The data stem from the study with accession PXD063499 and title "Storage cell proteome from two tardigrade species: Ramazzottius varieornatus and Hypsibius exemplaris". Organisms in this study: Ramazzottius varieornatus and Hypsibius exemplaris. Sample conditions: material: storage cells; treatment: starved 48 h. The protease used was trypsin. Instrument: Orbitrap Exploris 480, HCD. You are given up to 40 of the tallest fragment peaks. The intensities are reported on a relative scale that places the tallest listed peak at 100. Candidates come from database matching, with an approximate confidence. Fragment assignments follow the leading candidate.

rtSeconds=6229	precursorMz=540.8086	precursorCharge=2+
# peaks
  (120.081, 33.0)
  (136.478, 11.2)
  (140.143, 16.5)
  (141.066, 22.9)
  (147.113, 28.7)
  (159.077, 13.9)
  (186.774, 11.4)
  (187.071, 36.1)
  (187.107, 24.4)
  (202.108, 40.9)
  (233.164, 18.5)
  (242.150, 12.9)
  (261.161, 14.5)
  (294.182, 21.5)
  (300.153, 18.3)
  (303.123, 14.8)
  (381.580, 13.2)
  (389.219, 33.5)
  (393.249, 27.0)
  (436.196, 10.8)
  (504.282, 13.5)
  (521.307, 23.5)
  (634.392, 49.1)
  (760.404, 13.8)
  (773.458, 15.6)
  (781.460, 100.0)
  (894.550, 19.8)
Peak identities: 147.113 (y1), 294.182 (y2), 393.249 (y3), 521.307 (y4), 261.161 (y4²⁺), 634.392 (y5), 781.460 (y6), 894.550 (y7), 187.071 (b2), 300.153 (b3), 504.282 (y4-NH3), 159.077 (a2), 242.150 (int(LQ)), 389.219 (int(FLQ)), 120.081 (immonium F)
Peptide call: ADIFLQVFK (confidence 99%)
Modifications: none | Formula: C53H81N11O13 | Mass error: +1.0 ppm | Matched intensity: 68% | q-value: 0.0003 | Protein: EF-hand domain-containing protein (RvY_12713-1, A0A1D1VU49) | Position in protein: 38-46 | Measured neutral mass: 1079.603 Da